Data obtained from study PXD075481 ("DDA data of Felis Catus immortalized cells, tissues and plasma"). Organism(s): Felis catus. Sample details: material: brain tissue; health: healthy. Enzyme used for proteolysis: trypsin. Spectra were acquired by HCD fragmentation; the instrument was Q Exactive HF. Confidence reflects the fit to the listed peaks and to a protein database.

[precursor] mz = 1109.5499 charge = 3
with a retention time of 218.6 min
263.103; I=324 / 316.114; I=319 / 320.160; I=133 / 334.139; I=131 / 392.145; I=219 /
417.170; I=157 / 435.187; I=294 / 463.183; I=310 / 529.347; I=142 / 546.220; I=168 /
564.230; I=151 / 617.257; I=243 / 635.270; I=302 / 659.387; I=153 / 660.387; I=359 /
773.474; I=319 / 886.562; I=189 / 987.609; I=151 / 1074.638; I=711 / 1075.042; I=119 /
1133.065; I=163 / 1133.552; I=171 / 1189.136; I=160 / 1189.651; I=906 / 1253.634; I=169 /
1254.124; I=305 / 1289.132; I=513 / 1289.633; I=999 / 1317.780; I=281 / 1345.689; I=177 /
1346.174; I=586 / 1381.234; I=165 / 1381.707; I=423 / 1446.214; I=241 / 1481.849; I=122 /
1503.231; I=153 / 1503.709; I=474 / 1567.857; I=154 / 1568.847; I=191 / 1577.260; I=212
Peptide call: TAFDEAIAELDTLSEESYKDSTLVM(+15.99)QLLR, carrying a sodium ion in place of a proton (+21.982 Da) at an undetermined site
Certainty: 40%
Other candidates: nothing close
Labelled peaks: 529.347 y4 | 1133.552 y19^2 | 320.160 b3 | 435.187 b4 | 564.230 b5 | 635.270 b6 | 546.220 b5-18 | 617.257 b6-18